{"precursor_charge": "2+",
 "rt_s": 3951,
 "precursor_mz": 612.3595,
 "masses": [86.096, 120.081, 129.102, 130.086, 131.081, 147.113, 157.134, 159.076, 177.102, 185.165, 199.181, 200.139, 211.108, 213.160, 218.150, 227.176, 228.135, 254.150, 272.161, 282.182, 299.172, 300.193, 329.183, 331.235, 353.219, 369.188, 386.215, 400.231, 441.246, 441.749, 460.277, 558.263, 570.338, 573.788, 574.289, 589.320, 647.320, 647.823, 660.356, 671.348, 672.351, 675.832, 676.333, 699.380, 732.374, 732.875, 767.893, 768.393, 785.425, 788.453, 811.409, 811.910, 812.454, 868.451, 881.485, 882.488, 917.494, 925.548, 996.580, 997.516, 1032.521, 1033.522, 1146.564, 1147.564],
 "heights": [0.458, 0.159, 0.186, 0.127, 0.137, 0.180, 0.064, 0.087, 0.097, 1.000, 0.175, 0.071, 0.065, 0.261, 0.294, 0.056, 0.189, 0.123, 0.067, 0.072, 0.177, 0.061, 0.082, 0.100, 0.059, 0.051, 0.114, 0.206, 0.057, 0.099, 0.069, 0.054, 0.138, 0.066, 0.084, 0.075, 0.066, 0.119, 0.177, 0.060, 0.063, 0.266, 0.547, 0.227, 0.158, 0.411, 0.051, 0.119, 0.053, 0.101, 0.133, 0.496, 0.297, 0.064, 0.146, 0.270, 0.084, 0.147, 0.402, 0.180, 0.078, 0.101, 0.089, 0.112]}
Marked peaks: 386.215 y3, 570.338 y5, 699.380 y6, 925.548 y8, 996.580 y9, 228.135 b2, 299.172 b3, 369.188 y3-17, 211.108 b2-17, 200.139 a2, 282.182 int ALP, 86.096 imm(L/I)
Assignment: VQALLEALPNR 99%
Modified residues: none | Calculated mass: 1222.7034 Da | Intensity explained: 20% | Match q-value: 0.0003 | Protein: Magnesium transporter (KIW84_057140, A0A9D4X523) | Position in protein: 256-266 | Species: Pisum sativum
Looks chimeric with: VLSALGFNDEKAEEIAK (3+, m/z 611.99): 147.113 y1, 213.160 b2, 218.150 y2, 300.193 b3, 331.235 y3, 460.277 y4, 589.320 y5, 660.356 y6, 788.453 y7, 917.494 y8, 1032.521 y9, 1146.564 y10

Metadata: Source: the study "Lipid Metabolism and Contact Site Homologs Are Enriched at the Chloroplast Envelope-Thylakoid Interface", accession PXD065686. This sample is of Lathyrus oleraceus origin. Enzyme: trypsin. MS instrument: Orbitrap Eclipse.